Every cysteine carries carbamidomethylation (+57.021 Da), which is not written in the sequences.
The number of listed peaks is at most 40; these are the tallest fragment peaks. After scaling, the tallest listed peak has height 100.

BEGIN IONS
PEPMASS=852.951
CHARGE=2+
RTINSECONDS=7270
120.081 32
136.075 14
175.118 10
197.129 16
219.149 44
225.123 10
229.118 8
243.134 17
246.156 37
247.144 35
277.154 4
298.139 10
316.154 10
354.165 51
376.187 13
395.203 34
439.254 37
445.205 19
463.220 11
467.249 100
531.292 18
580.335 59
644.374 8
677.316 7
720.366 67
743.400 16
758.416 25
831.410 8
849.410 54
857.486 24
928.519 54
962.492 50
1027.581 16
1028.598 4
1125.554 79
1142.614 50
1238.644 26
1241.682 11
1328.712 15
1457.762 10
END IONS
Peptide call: [Gln->pyro-Glu]-QIEILYIEPIDGYR
Probability: 90%
Alternative assignments: none in contention
PTMs: cyclisation to pyroglutamate on the N-terminus | Chemical formula: C80H121N17O24 | Calculated monoisotopic mass: 1703.8770 Da | Explained intensity: 59% | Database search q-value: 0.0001 | Observed mass: 1703.887 Da
Identified fragments: 175.118 = y1, 395.203 = y3, 720.366 = y6, 849.410 = y7, 962.492 = y8, 1125.554 = y9, 1238.644 = y10, 225.123 = b2, 354.165 = b3, 467.249 = b4, 580.335 = b5, 743.400 = b6, 197.129 = a2, 439.254 = a4, 229.118 = ID internal, 243.134 = IE internal, 277.154 = LY internal, 136.075 = immonium Y
Looks chimeric with: FVESVDVAVNLGIDAR, 2+, precursor 852.46. Ions: 246.156 = y2, 247.144 = b2, 376.187 = b3, 463.220 = b4, 644.374 = y6, 677.316 = b6, 758.416 = y7, 857.486 = y8, 928.519 = y9, 1027.581 = y10, 1142.614 = y11, 1241.682 = y12, 1328.712 = y13, 1457.762 = y14

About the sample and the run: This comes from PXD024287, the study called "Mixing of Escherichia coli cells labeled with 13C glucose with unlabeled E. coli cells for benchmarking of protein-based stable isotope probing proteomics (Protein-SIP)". Sample source (organism): Escherichia coli. Sample details: strain: K-12; material: cell pellet; medium: M9 minimal medium with glucose. The digestion used trypsin. The mass spectrometer used was Q Exactive Plus, with HCD as the fragmentation method.